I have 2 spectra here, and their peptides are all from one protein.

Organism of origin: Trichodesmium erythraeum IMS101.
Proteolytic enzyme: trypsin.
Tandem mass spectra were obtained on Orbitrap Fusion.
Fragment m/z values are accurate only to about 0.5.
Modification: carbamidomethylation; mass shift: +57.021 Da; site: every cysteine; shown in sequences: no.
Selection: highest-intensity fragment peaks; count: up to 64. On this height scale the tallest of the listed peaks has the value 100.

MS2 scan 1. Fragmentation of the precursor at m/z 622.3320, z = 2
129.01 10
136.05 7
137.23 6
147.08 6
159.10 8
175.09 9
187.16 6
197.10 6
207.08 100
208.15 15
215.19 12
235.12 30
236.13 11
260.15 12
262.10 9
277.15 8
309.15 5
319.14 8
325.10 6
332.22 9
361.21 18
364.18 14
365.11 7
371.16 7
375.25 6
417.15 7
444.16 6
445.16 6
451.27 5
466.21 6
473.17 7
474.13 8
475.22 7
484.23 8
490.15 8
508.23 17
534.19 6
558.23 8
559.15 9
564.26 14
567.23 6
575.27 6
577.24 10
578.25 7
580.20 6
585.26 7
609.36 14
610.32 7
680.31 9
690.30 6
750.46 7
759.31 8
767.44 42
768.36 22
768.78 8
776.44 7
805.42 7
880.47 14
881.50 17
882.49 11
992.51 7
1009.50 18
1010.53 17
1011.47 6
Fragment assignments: 147.08 -> y1+, 260.15 -> y2+, 361.21 -> y3+, 508.23 -> y4+, 609.36 -> y5+, 680.31 -> y6+, 767.44 -> y7+, 880.47 -> y8+, 1009.50 -> y9+, 235.12 -> b2+, 364.18 -> b3+, 564.26 -> b5+, 129.01 -> y1-H2O+, 750.46 -> y7-NH3+, 992.51 -> y9-NH3+, 207.08 -> a2+, 610.32 -> y5+ 13C, 768.36 -> y7+ 13C
Plausible peptides:
1) SFEISATFTLK (confidence 0.99)

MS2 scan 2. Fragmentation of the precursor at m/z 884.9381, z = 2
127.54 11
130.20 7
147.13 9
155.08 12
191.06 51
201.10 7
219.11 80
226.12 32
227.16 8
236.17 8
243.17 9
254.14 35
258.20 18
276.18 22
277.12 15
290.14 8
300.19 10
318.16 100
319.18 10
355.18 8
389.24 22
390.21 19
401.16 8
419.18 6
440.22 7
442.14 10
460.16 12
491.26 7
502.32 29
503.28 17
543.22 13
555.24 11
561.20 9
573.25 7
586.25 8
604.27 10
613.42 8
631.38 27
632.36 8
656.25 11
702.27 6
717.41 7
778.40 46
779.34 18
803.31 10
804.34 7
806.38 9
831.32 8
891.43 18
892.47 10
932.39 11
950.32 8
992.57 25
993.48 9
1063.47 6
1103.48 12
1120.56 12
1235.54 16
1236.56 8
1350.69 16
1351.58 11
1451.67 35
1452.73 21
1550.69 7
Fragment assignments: 147.13 -> y1+, 276.18 -> y2+, 389.24 -> y3+, 502.32 -> y4+, 631.38 -> y5+, 778.40 -> y6+, 891.43 -> y7+, 992.57 -> y8+, 1235.54 -> y10+, 1350.69 -> y11+, 1451.67 -> y12+, 1550.69 -> y13+, 219.11 -> b2+, 318.16 -> b3+, 419.18 -> b4+, 130.20 -> y1-NH3+, 258.20 -> y2-H2O+, 613.42 -> y5-H2O+, 717.41 -> y12-H2O++, 201.10 -> b2-H2O+, 300.19 -> b3-H2O+, 401.16 -> b4-H2O+, 191.06 -> a2+, 290.14 -> a3+, 1120.56 -> y9+ or b10-H2O+, 632.36 -> y5+ 13C, 779.34 -> y6+ 13C, 892.47 -> y7+ 13C, 993.48 -> y8+ 13C, 1236.56 -> y10+ 13C, 1351.58 -> y11+ 13C, 1452.73 -> y12+ 13C
Plausible peptides:
1) M[Oxidation]AVTDDQTLFELLEK (confidence 0.99)

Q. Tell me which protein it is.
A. 3-dehydroquinate synthase (Tery_2977, Q110D9).

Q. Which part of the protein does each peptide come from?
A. SFEISATFTLK (54-64), MAVTDDQTLFELLEK (244-258).

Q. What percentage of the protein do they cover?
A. That is 26 of 449 residues, so 6%.